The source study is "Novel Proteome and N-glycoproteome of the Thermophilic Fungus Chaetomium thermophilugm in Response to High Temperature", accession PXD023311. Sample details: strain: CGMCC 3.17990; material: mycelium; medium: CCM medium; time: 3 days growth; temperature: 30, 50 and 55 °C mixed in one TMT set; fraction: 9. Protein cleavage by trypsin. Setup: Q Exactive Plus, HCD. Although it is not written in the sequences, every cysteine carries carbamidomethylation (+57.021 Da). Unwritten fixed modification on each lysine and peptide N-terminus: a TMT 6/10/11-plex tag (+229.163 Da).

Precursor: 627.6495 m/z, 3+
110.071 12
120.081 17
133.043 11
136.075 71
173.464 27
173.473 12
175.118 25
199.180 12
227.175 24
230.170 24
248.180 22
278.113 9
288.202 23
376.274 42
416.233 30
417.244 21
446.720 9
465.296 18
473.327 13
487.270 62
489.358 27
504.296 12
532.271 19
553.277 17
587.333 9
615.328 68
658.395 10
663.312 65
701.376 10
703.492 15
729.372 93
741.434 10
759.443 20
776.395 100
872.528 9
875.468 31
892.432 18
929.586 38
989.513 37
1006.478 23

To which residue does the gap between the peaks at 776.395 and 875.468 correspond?
The residue matching the gap of 99.073 is valine (V), residue mass 99.068.

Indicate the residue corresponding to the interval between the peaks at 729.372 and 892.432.
The gap amounts to 163.060; the matching residue is tyrosine (Y) at residue mass 163.063.

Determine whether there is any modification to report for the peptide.
No modification to report.

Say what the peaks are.
175.118	y1 +R
288.202	y2 +I
417.244	y3 +E
532.271	y4 +D
663.312	y5 +M
776.395	y6 +L
875.468	y7 +V
989.513	y8 +N
416.233	b2 +DA
487.270	b3 +A
615.328	b4 +Q
729.372	b5 +N
892.432	b6 +Y
1006.478	b7 +N
587.333	a4
701.376	a5
278.113	int(NY)
136.075	Y immonium
230.170	tag ion

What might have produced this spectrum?
  DAAQNYNVLMDEIR (confidence 99%)

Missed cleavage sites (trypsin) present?
No missed sites.

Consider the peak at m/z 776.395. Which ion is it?
That peak, m/z 776.395, is y6: the last 6 residues (LMDEIR), charge 1+.